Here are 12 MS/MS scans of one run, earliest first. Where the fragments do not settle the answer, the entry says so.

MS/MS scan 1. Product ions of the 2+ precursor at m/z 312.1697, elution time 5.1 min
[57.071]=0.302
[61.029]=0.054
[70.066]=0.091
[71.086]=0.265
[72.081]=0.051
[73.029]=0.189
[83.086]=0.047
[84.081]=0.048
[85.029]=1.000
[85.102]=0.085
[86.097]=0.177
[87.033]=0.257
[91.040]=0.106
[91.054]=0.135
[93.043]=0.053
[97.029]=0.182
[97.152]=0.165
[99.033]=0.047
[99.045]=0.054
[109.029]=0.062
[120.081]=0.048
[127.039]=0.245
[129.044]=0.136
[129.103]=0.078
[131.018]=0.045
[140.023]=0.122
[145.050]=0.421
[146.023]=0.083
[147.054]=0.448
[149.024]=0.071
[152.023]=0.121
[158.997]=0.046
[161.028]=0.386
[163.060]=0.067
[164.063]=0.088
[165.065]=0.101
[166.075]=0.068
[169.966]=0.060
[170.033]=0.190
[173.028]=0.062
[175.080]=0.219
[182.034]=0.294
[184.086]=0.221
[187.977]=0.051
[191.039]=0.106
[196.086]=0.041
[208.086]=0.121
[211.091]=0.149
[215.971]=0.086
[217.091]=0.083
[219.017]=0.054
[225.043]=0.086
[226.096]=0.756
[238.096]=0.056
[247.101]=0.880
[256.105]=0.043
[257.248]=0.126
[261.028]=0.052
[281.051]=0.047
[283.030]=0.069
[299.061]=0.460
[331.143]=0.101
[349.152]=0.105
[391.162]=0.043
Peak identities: -
Candidate sequences: unidentified

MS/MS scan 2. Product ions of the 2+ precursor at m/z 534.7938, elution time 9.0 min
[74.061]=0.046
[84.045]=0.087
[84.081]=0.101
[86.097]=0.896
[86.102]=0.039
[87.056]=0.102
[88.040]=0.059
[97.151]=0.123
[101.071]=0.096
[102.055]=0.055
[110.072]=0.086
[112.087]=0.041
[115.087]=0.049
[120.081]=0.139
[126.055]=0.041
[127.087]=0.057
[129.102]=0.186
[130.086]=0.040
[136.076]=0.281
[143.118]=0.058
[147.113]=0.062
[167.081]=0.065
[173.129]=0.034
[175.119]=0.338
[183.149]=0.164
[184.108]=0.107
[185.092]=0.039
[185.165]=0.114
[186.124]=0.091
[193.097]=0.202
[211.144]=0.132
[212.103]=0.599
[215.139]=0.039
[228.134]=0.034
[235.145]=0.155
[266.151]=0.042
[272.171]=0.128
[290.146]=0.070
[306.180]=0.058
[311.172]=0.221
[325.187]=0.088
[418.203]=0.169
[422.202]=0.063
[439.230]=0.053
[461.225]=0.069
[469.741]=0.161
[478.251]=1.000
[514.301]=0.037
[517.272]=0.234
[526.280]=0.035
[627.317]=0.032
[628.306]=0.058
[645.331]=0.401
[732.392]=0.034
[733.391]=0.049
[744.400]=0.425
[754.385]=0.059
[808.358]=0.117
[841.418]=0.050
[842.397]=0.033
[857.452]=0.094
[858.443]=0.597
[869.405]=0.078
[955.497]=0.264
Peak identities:
- 175.119: y1+ +R
- 272.171: y2+ +P
- 744.400: y7+
- 858.443: y8+ +N
- 955.497: y9+ +P
- 478.251: y9++
- 211.144: b2+ +IP
- 325.187: b3+ +N
- 841.418: y8-NH3+
- 469.741: y9-NH3++
- 183.149: a2+
- 526.280: parent-NH3++
- 184.108: int. PN-CO
- 212.103: int. PN
- 74.061: imm. T
- 84.045: imm. Q-NH3
- 86.097: imm. L/I
- 87.056: imm. N
- 101.071: imm. Q
- 112.087: imm. R-NH3
Candidate sequences:
#1 IPNQTAATPR: low, 60%

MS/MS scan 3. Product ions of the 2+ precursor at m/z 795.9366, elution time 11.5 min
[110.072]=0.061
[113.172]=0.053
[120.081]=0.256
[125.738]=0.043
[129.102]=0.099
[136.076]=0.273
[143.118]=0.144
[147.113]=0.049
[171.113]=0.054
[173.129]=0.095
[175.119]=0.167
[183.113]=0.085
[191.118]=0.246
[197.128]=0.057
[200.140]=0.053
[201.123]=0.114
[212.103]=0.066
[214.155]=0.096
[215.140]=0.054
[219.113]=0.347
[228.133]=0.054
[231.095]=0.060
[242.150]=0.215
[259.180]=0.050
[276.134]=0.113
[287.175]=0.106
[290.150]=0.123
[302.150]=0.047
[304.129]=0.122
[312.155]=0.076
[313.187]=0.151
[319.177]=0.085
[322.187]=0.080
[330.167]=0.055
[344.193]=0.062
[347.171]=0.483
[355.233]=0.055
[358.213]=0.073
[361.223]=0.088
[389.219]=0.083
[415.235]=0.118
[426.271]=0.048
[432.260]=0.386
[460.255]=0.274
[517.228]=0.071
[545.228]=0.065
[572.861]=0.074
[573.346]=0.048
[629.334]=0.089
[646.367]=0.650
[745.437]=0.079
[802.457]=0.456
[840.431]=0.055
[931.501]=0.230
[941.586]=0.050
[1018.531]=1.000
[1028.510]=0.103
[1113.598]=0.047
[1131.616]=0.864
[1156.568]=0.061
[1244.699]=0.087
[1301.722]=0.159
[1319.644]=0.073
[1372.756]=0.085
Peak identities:
- 147.113: y1+ +K
- 646.367: y5+
- 745.437: y6+ +V
- 802.457: y7+ +G
- 931.501: y8+ +E
- 1018.531: y9+ +S
- 1131.616: y10+ +I
- 460.255: b4+
- 573.346: b5+ +I
- 129.102: y1-H2O+
- 344.193: y3-H2O+
- 629.334: y5-NH3+
- 1113.598: y10-H2O+
- 432.260: a4+
- 312.155: int. ISE-H2O
- 330.167: int. ISE
Candidate sequences:
#1 RTTTISEGVQRNTK: high, 95%
Modifications: none | Share of listed intensity explained: 46% | Bond coverage: 7 of 13 | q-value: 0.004

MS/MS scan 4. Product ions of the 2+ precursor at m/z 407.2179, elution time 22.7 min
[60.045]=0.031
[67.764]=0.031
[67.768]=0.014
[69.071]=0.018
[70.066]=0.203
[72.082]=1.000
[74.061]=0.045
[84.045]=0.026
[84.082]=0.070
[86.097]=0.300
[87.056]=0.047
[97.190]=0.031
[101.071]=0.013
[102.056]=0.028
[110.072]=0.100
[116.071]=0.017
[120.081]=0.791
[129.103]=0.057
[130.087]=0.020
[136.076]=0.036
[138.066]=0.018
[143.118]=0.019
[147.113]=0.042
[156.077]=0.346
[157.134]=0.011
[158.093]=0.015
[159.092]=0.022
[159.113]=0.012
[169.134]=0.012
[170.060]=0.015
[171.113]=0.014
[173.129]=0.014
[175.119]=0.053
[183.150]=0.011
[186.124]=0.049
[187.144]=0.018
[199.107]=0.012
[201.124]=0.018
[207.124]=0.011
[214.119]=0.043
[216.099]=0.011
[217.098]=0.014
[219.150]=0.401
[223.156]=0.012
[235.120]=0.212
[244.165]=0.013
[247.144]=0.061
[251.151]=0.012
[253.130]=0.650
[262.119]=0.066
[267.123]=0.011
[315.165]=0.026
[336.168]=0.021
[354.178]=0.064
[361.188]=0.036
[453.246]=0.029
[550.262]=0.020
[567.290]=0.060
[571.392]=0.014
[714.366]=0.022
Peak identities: -
Candidate sequences: unidentified

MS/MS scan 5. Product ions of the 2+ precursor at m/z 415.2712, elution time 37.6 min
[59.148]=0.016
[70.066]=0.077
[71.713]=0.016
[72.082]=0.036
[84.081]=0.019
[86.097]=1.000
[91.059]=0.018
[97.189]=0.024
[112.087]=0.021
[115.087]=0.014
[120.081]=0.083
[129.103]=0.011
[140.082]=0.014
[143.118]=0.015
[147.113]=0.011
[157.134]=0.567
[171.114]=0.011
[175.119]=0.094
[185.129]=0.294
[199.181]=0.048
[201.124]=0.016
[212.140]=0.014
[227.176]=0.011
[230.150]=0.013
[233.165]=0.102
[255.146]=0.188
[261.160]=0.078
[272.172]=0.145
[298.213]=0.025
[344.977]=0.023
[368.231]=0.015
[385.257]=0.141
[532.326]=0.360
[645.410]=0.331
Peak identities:
- 175.119: y1+ +R
- 272.172: y2+ +P
- 385.257: y3+ +I
- 532.326: y4+ +F
- 645.410: y5+ +L
- 185.129: b2+ +AL
- 298.213: b3+ +L
- 255.146: y2-NH3+
- 368.231: y3-NH3+
- 157.134: a2+
- 199.181: int. LL-CO
- 227.176: int. LL
- 233.165: int. LF-CO
- 261.160: int. LF
- 70.066: imm. P
- 86.097: imm. L/I
- 112.087: imm. R-NH3
- 120.081: imm. F
Candidate sequences:
#1 ALLFIPR: moderate, 80%

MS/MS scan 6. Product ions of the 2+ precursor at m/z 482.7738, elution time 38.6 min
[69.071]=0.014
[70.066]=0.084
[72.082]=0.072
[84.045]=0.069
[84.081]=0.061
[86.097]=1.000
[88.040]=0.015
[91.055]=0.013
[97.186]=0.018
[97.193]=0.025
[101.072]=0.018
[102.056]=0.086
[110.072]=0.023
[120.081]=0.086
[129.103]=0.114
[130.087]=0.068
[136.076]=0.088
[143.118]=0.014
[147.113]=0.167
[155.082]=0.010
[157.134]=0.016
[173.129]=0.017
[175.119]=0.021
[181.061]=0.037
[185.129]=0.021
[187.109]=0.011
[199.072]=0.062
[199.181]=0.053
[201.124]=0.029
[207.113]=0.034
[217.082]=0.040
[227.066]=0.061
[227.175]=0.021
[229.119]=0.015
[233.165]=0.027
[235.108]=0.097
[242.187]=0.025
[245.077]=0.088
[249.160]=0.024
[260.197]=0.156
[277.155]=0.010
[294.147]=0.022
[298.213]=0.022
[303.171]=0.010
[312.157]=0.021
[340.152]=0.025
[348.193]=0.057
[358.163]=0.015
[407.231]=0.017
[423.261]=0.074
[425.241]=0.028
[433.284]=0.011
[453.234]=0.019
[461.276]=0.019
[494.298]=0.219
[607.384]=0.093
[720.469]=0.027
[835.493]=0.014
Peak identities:
- 147.113: y1+ +K
- 260.197: y2+ +L
- 423.261: y3+ +Y
- 494.298: y4+ +A
- 607.384: y5+ +I
- 720.469: y6+ +L
- 835.493: y7+ +D
- 245.077: b2+ +ED
- 358.163: b3+ +L
- 129.103: y1-H2O+
- 130.087: y1-NH3+
- 242.187: y2-H2O+
- 227.066: b2-H2O+
- 340.152: b3-H2O+
- 453.234: b4-H2O+
- 102.056: a1+
- 217.082: a2+
- 157.134: int. IA-CO
- 185.129: int. IA
- 199.181: int. LI-CO
- 201.124: int. DL-CO
- 207.113: int. AY-CO
- 227.175: int. LI
- 229.119: int. DL
- 235.108: int. AY
- 249.160: int. YL-CO
- 277.155: int. YL
- 298.213: int. LIA
- 348.193: int. IAY
- 461.276: int. LIAY
- 84.045: imm. E-H2O
- 84.081: imm. K-NH3
- 86.097: imm. L/I
- 88.040: imm. D
- 136.076: imm. Y
Candidate sequences:
#1 EDLIAYLK: very high, 99%
Modifications: none | Share of listed intensity explained: 82% | Bond coverage: 7 of 7 | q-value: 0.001

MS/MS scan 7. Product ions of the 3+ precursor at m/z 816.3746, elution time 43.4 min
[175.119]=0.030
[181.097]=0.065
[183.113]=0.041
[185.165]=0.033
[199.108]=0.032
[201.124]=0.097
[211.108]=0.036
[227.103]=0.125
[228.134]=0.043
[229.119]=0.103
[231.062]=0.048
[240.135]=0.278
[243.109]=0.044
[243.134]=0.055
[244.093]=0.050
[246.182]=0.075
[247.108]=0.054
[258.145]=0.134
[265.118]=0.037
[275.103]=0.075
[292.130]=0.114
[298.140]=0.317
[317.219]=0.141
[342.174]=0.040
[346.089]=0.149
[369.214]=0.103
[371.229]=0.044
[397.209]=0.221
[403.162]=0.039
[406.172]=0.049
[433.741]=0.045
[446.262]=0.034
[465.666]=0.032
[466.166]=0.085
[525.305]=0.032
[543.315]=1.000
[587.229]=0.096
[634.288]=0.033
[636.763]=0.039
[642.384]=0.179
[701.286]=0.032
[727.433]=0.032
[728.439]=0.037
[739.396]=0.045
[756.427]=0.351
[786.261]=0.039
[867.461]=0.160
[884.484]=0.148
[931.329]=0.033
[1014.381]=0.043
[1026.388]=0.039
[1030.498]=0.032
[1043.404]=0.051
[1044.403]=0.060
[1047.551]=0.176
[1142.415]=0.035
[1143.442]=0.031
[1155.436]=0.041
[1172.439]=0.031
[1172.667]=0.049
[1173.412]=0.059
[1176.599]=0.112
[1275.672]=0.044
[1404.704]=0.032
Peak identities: -
Candidate sequences: unknown

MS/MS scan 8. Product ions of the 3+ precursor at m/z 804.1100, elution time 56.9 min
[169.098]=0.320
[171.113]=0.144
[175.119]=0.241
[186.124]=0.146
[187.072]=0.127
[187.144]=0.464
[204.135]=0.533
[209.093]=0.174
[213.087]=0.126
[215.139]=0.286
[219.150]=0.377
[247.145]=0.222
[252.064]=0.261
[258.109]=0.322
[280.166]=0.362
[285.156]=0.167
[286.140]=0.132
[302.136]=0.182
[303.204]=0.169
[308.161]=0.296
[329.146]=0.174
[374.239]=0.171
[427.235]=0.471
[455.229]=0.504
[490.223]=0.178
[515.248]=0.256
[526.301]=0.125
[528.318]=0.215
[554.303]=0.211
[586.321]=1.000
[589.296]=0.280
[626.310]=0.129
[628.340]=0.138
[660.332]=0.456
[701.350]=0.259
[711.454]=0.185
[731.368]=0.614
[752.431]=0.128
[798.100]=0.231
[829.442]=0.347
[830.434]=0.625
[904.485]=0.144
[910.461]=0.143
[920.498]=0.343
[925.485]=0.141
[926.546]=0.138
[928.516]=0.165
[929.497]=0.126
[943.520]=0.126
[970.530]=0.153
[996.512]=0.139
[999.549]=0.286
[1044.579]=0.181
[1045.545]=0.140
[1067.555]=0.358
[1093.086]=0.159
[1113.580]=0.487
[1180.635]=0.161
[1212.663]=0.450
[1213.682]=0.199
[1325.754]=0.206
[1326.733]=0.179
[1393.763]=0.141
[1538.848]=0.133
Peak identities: -
Candidate sequences: unassigned
Some peaks fit a peptide that may have been co-isolated: SASEMVLADDNFSTIVAAVEEGR/3 at m/z 804.39, with y1+ 175.119, y4+ 490.223, y5+ 589.296, y6+ 660.332, y7+ 731.368, y8+ 830.434, y9+ 943.520

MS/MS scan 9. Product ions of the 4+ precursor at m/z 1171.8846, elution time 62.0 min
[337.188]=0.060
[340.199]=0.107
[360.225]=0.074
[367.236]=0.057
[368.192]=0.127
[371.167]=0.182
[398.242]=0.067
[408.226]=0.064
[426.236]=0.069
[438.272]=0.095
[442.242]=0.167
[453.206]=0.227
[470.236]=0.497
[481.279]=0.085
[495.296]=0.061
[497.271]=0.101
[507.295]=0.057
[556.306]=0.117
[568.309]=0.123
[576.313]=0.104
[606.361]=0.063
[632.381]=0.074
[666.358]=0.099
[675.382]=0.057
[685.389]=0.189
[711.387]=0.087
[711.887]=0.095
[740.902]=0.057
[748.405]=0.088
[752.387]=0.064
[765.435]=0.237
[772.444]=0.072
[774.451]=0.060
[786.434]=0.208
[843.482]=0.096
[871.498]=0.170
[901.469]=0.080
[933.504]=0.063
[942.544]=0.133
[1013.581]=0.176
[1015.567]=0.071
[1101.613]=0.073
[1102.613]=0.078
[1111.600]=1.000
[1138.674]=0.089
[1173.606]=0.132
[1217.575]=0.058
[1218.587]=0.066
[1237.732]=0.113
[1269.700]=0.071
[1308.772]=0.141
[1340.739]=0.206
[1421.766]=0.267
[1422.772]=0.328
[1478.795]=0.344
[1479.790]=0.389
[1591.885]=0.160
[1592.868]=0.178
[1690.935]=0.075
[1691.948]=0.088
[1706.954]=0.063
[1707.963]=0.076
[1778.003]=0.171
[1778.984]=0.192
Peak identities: -
Candidate sequences: not identified

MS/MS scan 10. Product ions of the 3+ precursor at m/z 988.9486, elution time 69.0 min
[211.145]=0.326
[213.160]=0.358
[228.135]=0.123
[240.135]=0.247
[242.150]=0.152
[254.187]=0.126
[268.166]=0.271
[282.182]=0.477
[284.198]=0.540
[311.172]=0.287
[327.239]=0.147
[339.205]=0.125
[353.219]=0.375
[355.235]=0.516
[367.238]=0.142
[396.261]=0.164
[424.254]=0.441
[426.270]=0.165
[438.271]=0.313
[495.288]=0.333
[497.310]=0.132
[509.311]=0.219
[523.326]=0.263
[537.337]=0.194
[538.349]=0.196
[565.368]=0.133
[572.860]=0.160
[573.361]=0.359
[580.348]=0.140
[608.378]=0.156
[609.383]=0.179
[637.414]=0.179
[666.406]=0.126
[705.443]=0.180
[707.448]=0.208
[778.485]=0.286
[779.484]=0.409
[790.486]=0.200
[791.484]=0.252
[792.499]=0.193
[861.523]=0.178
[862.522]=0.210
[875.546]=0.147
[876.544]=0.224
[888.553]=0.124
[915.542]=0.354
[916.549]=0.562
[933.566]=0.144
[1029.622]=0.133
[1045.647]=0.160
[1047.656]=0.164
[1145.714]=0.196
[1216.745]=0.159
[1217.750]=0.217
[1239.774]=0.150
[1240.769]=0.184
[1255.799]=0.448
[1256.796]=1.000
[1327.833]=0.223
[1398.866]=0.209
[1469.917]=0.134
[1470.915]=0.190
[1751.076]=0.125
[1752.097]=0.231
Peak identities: -
Candidate sequences: unassigned

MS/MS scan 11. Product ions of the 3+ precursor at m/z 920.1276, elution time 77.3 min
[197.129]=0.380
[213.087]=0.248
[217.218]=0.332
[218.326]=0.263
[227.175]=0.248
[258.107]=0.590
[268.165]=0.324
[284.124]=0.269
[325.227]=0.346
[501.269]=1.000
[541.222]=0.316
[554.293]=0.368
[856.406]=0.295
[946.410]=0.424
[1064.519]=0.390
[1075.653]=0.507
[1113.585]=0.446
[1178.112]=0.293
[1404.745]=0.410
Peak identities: -
Candidate sequences: not identified

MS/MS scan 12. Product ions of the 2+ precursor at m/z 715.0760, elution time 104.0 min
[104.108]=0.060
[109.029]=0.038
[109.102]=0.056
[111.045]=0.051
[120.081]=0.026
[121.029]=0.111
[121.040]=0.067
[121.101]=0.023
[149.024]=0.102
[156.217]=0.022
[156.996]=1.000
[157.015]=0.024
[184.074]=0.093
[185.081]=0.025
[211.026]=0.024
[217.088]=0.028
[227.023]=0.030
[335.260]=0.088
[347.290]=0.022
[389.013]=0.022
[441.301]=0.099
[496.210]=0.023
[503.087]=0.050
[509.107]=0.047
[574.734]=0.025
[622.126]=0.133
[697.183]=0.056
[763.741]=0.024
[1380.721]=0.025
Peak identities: -
Candidate sequences: no peptide assigned

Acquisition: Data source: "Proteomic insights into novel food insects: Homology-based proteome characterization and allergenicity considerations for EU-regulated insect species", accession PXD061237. Six edible insect species were profiled by nanoflow LC-MS/MS to build homology-based protein databases and detect allergens. The design compares species rather than treatments. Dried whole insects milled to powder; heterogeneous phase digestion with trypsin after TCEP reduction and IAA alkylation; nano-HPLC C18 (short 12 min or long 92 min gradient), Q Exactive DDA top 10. Sample details: material: dried whole insect powder. Proteolysis was carried out with trypsin. The instrument used was Q Exactive HF.